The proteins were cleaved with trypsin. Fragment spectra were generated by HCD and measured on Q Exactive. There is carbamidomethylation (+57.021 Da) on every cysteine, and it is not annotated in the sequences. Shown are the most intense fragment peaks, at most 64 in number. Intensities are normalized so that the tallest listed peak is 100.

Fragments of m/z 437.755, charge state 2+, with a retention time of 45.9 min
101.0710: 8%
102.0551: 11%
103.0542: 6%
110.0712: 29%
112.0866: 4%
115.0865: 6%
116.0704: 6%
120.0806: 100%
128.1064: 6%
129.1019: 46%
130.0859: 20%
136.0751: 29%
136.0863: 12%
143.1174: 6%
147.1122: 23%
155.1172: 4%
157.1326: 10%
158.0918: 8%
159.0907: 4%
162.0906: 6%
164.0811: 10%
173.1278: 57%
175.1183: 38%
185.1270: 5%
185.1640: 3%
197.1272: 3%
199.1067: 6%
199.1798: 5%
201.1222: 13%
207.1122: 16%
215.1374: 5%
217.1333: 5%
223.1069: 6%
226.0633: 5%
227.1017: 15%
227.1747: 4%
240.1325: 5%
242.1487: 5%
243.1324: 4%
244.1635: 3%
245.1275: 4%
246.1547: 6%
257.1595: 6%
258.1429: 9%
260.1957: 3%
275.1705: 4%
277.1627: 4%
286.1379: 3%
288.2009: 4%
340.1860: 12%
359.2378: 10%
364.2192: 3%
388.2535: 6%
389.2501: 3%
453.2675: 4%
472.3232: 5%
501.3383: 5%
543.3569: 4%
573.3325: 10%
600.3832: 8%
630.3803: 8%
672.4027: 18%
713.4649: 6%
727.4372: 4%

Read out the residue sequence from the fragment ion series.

Taking the precursor at m/z 437.755 with its charge of 2+, we get a neutral mass of 873.495 Da.

y series read C-terminus first; origin at water plus a proton (19.018):
y1 147.1122: +128.0944 = K
y2 275.1705: +128.0583 = Q
y3 388.2535: +113.0830 = L/I
y4 501.3383: +113.0848 = L/I
y5 630.3803: +129.0420 = E
y6 727.4372: +97.0569 = P
Step from the last y ion to MH+: 147.07 = F

Assigned peptide FPEILQK, theoretical mass 873.496 Da. The mass differences alone cannot distinguish L from I.

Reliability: 0.99
Explained peaks: imm(F) 120.0806 | y1-H2O 129.1019 | y1 147.1122 | y1-NH3 130.0859 | int. PEI 340.1860 | imm(E) 102.0551 | y2-NH3 258.1429 | imm(Q) 101.0710 | y5 630.3803 | y2-H2O 257.1595 | y3 388.2535 | y4 501.3383 | a2 217.1333 | y6 727.4372 | int. PEIL 453.2675 | y2 275.1705 | b2 245.1275 | y6^2 364.2192